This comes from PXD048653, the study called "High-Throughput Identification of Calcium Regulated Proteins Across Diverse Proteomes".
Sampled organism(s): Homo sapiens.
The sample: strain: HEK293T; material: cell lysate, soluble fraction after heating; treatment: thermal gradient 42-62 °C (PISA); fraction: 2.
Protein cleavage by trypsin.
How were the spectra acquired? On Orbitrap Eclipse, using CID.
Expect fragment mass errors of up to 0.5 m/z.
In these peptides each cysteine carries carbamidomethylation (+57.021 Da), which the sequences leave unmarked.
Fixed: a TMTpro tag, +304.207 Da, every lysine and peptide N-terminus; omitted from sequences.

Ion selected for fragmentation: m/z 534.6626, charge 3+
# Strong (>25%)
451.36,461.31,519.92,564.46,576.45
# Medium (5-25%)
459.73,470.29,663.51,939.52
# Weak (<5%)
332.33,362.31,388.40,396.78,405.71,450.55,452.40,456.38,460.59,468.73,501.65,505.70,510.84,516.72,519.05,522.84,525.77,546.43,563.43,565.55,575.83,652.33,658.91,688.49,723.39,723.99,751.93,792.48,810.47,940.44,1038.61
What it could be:
  SFIASEVLK, confident
Modifications: only the fixed ones | Monoisotopic mass: 1600.9685 Da | Precursor error: -1.6 ppm | Intensity explained: 86% | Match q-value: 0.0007 | Protein: Centrosome-associated protein 350 (CEP350, Q5VT06) | Residues: 3023-3031 | Residues the ladder does not order: S1-A4
Identified fragments: b4++ = 362.31, b5++ = 405.71, y1+ = 451.36, y1+ M+1 = 452.40, b6-H2O++ = 461.31, b6++ = 470.29, b7-H2O++ = 510.84, b7++ = 519.92, y2+ = 564.46, y2+ M+1 = 565.55, b8++ = 576.45, y3+ = 663.51, b4+ = 723.39, b5+ = 810.47, b6+ = 939.52, b6+ M+1 = 940.44, b7+ = 1038.61